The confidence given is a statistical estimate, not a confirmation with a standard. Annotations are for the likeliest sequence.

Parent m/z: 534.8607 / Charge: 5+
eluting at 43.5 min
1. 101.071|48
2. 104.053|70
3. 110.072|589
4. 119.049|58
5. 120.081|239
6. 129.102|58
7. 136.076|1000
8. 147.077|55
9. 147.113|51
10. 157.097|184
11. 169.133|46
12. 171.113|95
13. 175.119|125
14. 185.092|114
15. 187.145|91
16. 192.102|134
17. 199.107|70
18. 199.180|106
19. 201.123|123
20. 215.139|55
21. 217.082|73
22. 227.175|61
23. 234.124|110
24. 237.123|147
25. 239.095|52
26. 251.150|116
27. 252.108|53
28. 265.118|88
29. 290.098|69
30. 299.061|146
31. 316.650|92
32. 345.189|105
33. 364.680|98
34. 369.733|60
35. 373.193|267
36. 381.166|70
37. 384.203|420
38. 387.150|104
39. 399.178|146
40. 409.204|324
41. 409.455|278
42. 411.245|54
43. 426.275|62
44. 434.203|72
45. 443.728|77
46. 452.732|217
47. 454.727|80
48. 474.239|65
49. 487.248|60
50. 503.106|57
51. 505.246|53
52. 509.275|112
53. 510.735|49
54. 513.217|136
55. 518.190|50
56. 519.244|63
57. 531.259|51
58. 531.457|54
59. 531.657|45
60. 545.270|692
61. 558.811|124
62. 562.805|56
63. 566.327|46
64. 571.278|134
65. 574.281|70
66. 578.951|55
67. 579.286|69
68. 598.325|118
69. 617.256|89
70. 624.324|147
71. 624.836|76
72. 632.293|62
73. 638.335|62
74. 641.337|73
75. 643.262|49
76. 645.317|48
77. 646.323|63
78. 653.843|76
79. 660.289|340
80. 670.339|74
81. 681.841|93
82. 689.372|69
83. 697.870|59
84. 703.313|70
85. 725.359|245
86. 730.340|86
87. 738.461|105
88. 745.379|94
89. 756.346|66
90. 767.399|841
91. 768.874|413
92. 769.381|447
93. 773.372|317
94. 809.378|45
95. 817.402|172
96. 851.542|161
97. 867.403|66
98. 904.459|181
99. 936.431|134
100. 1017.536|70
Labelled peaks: y1+ +R = 175.119 | y3+ +HV = 411.245 | y4+ +C(cam) = 571.278 | y5+ +V = 670.339 | y6+ +P = 767.399 | y6++ = 384.203 | y7+ +H = 904.459 | y7++ = 452.732 | y8+ +L = 1017.536 | y8++ = 509.275 | y9++ +V = 558.811 | y10++ +M = 624.324 | y11++ +D = 681.841 | y12++ +S = 725.359 | y13++ +S = 768.874 | y14++ +P = 817.402 | y14+++ = 545.270 | y15+++ +T = 578.951 | b3+ +NFH = 399.178 | b4+ +N = 513.217 | b5+ +F = 660.289 | b6+ +L = 773.372 | b7+ +Y = 936.431 | b8++ +T = 519.244 | b3-H2O+ = 381.166 | b5-NH3+ = 643.262 | b6-NH3+ = 756.346 | b8-NH3++ = 510.735 | b12-H2O++ = 703.313 | a2+ = 234.124 | a5+ = 632.293 | a6+ = 745.379 | parent-H2O^5 = 531.259 | parent-NH3^5 = 531.457 | internal PS-CO = 157.097 | internal TP-CO = 171.113 | internal PS = 185.092 | internal TP = 199.107 | internal YT-CO = 237.123 | internal LH = 251.150 | internal HN = 252.108 | internal YT = 265.118 | internal SSD = 290.098 | internal PSSD = 387.150 | internal PSSDM = 518.190 | internal PSSDMV = 617.256 | imm(M) = 104.053 | imm(H) = 110.072 | imm(F) = 120.081 | imm(Y) = 136.076 | parent-NH3^5 13C = 531.657 | y15+++ 13C = 579.286 | y13++ 13C = 769.381
Leading candidate: NFHNFLYTPSSDMVLHPVC(cam)HVR
Probability correct: 99%
Modified residues: carbamidomethylation on C19; Molecular formula: C120H176N34O32S2; Calculated monoisotopic mass: 2669.2631 Da; Share of listed intensity explained: 70%; Bond coverage: 18 of 21; Source protein: Phosphatidylinositol-3,5-bisphosphate 3-phosphatase MTMR4 (MTMR4, Q9NYA4); Position in protein: 540-561; Protein's organism: Homo sapiens; Measured neutral mass: 2669.267 Da

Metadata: The sample derives from Homo sapiens. The proteins were cleaved with trypsin. The data were collected using HCD fragmentation.